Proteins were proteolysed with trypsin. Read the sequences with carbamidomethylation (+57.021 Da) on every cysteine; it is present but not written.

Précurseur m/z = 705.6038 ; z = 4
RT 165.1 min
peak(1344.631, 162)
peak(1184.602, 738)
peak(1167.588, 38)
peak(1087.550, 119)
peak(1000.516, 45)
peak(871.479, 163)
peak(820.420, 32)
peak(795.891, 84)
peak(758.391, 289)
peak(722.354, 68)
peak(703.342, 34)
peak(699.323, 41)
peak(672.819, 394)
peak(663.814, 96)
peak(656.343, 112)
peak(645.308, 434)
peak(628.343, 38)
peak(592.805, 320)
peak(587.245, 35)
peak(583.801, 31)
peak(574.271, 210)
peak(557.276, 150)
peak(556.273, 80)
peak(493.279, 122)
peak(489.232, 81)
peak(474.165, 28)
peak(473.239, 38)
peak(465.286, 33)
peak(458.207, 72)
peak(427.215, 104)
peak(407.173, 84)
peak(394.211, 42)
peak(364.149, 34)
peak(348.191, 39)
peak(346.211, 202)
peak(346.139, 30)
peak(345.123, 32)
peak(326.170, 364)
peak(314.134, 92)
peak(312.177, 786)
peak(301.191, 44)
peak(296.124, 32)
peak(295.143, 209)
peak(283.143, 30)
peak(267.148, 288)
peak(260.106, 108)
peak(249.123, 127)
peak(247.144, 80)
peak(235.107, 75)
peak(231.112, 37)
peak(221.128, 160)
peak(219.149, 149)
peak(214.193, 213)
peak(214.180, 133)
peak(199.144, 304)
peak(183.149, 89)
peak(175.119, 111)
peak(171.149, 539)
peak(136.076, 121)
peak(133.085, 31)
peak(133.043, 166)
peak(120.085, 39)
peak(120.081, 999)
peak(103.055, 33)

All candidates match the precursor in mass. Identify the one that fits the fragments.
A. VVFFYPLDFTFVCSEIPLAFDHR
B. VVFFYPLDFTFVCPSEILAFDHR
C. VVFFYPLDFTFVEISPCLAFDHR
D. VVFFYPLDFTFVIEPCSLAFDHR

B - VVFFYPLDFTFVCPSEILAFDHR. Matched b and y ions stand at 15 for A, 18 for B, 13 for C and 13 for D.

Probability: 99%
Interpreted peaks: 120.081 (imm(F)) | 133.043 (imm(C(cam))) | 136.076 (imm(Y)) | 171.149 (a2) | 175.119 (y1) | 199.144 (b2) | 219.149 (int VF-CO) | 221.128 (int FT-CO) | 231.112 (int FT-H2O) | 247.144 (int VF) | 249.123 (int FT) | 260.106 (int VC) | 267.148 (int FF-CO) | 295.143 (int FF) | 296.124 (int PSE-H2O) | 312.177 (y2) | 314.134 (int PSE) | 326.170 (int PLD) | 345.123 (int CPS) | 346.139 (int DFT-H2O) | 346.211 (b3) | 348.191 (int TFV) | 364.149 (int DFT) | 394.211 (int VFF) | 407.173 (int FVC) | 427.215 (int PSEI) | 458.207 (int FFY) | 465.286 (a4) | 473.239 (int PLDF) | 474.165 (int CPSE) | 489.232 (int YPLD) | 493.279 (b4) | 557.276 (int VFFY) | 574.271 (y4) | 583.801 (y10-H2O++) | 592.805 (y10++) | 628.343 (a5) | 645.308 (y5) | 656.343 (b5) | 663.814 (y11-H2O++) | 672.819 (y11++) | 722.354 (y12++) | 758.391 (y6) | 795.891 (y13++) | 871.479 (y7) | 1000.516 (y8) | 1087.550 (y9) | 1184.602 (y10) | 1344.631 (y11)